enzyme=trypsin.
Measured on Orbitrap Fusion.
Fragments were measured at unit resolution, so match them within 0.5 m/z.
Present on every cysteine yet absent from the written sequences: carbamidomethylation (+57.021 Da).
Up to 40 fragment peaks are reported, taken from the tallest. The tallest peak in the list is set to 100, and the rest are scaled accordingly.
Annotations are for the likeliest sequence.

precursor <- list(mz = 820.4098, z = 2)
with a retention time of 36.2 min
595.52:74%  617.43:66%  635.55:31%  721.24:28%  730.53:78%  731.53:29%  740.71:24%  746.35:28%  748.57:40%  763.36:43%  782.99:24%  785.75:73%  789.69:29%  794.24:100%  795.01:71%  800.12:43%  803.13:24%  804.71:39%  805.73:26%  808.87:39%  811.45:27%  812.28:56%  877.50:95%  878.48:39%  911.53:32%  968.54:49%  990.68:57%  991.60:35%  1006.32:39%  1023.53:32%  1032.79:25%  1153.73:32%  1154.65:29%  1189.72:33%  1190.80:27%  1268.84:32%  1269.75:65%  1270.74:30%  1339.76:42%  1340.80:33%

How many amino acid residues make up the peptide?
Peptide length = 14 residues.

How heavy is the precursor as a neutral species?
1638.805 Da, the result of (m/z minus 1.00728) times 2.

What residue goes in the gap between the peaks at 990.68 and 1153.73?
The gap equals 163.05 and corresponds to tyrosine (Y), which has a residue mass of 163.06.

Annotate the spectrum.
| m/z | ion |
|---|---|
| 617.43 | y6 |
| 730.53 | y7 |
| 877.50 | y8 |
| 990.68 | y9 |
| 1153.73 | y10 |
| 1268.84 | y11 |
| 1339.76 | y12 |
| 763.36 | b6 |
| 1023.53 | b8 |
| 746.35 | b6-NH3 |
| 811.45 | p-H2O++ |
| 731.53 | y7 isotope |
| 878.48 | y8 isotope |
| 991.60 | y9 isotope |
| 1154.65 | y10 isotope |
| 1340.80 | y12 isotope |

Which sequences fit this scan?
{"WNADYLFLDAGNLK": 0.99}

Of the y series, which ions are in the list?
y6, y7, y8, y9, y10, y11 and y12.

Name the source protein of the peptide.
Iron ABC transporter substrate-binding protein (PTZ04_09190, A0ABT5UNB2), residues 257 to 270 (not unique: other genes encoding it, 2).